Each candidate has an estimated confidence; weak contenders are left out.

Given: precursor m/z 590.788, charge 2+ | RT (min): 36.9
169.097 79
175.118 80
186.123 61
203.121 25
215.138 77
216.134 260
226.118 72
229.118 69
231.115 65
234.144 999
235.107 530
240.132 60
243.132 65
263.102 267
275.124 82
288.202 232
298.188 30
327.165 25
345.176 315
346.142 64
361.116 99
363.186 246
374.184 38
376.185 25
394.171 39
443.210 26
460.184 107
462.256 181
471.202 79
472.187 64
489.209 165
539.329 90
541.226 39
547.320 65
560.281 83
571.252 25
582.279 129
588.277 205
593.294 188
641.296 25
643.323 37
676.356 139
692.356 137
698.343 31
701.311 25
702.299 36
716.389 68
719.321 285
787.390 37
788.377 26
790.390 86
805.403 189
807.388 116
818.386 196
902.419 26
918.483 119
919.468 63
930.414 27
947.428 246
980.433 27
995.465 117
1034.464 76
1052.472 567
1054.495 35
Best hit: SEKGWMVMGR
Est. probability: 80%
Could also be: SKEGWMVMGR (prob. 5%)
Labelled peaks, taking the likeliest candidate:
175.12: y1 +R
363.19: y3 +MG
462.26: y4 +V
593.29: y5 +M
345.18: b3 +SEK
588.28: b5 +GW
719.32: b6 +M
818.39: b7 +V
327.17: b3-H2O
571.25: b5-NH3
701.31: b6-H2O
702.30: b6-NH3
560.28: a5
790.39: a7
582.28: precursor-NH3++

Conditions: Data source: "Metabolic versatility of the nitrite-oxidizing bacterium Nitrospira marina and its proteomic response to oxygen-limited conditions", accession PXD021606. The sample was taken from Nitrospira marina Nb-295. The sample: strain: Nb-295; material: cells. The digest was prepared with trypsin. MS used: Q Exactive.